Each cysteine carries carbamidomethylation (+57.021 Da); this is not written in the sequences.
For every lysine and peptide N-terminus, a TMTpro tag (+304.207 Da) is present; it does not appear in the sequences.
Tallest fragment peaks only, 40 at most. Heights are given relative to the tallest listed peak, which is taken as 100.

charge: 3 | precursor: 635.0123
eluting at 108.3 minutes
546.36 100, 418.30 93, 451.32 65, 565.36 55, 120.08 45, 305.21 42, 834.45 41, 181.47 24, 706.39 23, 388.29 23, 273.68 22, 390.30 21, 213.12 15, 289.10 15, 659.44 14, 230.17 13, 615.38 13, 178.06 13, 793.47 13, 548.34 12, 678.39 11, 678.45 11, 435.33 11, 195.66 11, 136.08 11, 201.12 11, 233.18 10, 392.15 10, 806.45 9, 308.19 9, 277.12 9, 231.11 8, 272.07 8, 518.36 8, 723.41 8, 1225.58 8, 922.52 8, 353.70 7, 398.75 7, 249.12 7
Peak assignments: 451.32 -> y1, 565.36 -> y2, 678.45 -> y3, 793.47 -> y4, 922.52 -> y5, 418.30 -> b1, 546.36 -> b2, 706.39 -> b3, 834.45 -> b4, 1225.58 -> b7, 548.34 -> y2-NH3, 390.30 -> a1, 518.36 -> a2, 678.39 -> a3, 806.45 -> a4, 249.12 -> internal FE-CO, 277.12 -> internal FE, 289.10 -> internal QC, 392.15 -> internal FED, 120.08 -> imm F, 305.21 -> whole tag
Top hit: IQCQFEDLNK
Estimated probability: 0.99
Formula: C71[13C]14H137N17[15N]4O25S; Calculated monoisotopic mass: 1902.0166 Da; Precursor error: -0.8 ppm; Backbone bonds with an ion: 9 of 9; Neutral mass: 1902.015 Da

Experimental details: The study covers Homo sapiens and Mus musculus. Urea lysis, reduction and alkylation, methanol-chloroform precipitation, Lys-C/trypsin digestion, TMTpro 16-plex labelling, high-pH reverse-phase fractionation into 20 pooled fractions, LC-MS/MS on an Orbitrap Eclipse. Sample conditions: run type: fraction series; material: hippocampus; tmt channels: wild type and Crbn knockout mice (4 each); fraction: 7. Proteins were cut into peptides with trypsin. Spectra from Orbitrap Eclipse, fragmentation method HCD.